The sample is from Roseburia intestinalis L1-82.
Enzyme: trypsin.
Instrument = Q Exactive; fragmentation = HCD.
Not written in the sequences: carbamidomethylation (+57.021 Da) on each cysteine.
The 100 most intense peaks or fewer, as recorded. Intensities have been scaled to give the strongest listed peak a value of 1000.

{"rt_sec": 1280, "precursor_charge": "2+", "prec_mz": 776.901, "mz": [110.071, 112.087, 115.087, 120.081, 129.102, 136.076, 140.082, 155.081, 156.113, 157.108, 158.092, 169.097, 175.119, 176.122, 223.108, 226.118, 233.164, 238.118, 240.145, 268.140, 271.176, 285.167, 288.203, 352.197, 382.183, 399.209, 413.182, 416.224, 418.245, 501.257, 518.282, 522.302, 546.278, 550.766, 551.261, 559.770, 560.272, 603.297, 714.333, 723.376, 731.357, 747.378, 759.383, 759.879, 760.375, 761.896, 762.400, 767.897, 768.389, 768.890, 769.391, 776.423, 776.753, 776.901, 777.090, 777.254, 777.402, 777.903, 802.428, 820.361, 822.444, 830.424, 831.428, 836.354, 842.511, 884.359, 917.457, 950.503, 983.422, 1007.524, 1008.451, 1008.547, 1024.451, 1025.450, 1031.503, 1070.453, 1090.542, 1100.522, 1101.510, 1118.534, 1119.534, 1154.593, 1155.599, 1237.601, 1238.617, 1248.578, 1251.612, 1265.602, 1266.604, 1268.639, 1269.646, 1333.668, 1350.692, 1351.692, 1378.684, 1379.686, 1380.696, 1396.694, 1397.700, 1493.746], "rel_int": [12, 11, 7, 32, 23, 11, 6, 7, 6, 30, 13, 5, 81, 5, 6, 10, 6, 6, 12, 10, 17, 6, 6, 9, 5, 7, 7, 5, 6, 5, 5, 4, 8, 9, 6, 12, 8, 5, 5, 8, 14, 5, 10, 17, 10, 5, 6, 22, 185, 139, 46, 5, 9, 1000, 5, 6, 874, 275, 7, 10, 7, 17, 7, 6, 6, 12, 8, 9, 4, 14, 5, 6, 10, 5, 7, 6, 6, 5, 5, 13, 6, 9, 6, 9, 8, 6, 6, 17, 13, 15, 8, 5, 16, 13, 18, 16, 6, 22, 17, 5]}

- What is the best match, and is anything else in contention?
  * RQNFGQVSNSFIR	0.99

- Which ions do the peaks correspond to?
  imm(R-17) 112.087, imm(F) 120.081, y1-18 157.108, y1-17 158.092, y1 175.119, y1 iso1 176.122, b2-17 268.140, y2-17 271.176, b2 285.167, y2 288.203, b3-17 382.183, b3 399.209, y3-17 418.245, a4 518.282, y4 522.302, b4 546.278, b10-18^2 550.766, b10-17^2 551.261, b10^2 559.770, b10^2 iso1 560.272, b5 603.297, b6-17 714.333, y6 723.376, b6 731.357, precursor-18^2 767.897, precursor-17^2 768.389, precursor-17^2 iso1 768.890, precursor-17^2 iso2 769.391, precursor^2 776.901, precursor^2 iso1 777.402, precursor^2 iso2 777.903, a7 802.428, y7 822.444, b7 830.424, b7 iso1 831.428, b8 917.457, y8 950.503, y9 1007.524, b9 1031.503, a10 1090.542, b10-18 1100.522, b10-17 1101.510, b10 1118.534, b10 iso1 1119.534, y10 1154.593, y10 iso1 1155.599, a11 1237.601, b11-17 1248.578, y11-17 1251.612, b11 1265.602, b11 iso1 1266.604, y11 1268.639, y11 iso1 1269.646, a12 1350.692, a12 iso1 1351.692, b12 1378.684, b12 iso1 1379.686, b12 iso2 1380.696, y12 1396.694, y12 iso1 1397.700

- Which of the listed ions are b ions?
  b2, b3, b4, b5, b6, b7, b8, b9, b10, b11 and b12.

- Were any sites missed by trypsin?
  1 skipped, after R1.